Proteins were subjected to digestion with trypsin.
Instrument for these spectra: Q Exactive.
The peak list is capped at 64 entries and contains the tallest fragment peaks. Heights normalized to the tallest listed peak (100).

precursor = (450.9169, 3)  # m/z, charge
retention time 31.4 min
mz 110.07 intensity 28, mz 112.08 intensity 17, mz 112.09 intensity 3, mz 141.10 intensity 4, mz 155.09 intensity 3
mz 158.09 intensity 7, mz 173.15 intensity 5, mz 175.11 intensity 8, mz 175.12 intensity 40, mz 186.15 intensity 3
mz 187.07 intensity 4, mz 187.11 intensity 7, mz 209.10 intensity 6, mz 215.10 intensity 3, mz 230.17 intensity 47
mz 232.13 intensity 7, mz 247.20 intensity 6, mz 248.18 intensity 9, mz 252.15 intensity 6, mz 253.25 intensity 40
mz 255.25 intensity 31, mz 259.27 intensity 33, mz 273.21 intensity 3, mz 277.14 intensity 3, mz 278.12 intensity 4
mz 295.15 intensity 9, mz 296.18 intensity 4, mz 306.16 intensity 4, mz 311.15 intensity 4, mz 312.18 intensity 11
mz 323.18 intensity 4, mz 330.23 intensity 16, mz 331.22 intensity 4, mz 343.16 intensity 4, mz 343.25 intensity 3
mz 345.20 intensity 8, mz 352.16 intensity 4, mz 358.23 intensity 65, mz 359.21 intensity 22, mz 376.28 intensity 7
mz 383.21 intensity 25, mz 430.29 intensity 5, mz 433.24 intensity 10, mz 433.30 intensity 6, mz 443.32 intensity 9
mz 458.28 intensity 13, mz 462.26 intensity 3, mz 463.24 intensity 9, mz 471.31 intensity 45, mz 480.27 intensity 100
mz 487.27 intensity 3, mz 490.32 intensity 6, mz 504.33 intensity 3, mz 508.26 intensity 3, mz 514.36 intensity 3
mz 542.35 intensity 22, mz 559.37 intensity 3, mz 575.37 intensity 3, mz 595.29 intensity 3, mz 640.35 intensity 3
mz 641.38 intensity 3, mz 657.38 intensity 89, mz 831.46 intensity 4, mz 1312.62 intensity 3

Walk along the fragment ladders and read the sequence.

Precursor neutral mass is 1349.729 Da (m/z 450.9169, charge state 3+).

Here is the y series, read from the C-terminus and starting from water plus a proton (19.018):
y1 175.12: +156.10 = R
y2 312.18: +137.06 = H
y3 383.21: +71.03 = A
y4 480.27: +97.06 = P
y5 595.29: +115.02 = D
Interval from the last y ion to the full peptide (MH+): 755.45 = a stretch that the mass alone does not identify

b series, read from the N-terminus, beginning at a proton (1.007):
b1 358.23: +357.22 = Q with the terminal +229.16
b2 471.31: +113.08 = L/I
b3 542.35: +71.04 = A
b4 657.38: +115.03 = D

Given the precursor mass, the b ion at 657.38 and the y ion at 595.29 break bonds that are 99.07 apart: V

The matched peptide is (tmt)-QLADVDPAHR, calculated mass 1349.725 Da. Note that the steps do not separate L from I.

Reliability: secure, 99%
Fragment matches:
175.12 y1
312.18 y2
383.21 y3
480.27 y4
595.29 y5
358.23 b1
471.31 b2
542.35 b3
657.38 b4
158.09 y1-NH3
295.15 y2-NH3
462.26 y4-H2O
463.24 y4-NH3
640.35 b4-NH3
330.23 a1
443.32 a2
514.36 a3
187.07 internal-AD
187.11 internal-DV-CO
209.10 internal-AH
215.10 internal-DV
306.16 internal-PAH
110.07 imm. H
112.09 imm. R-NH3
230.17 whole tag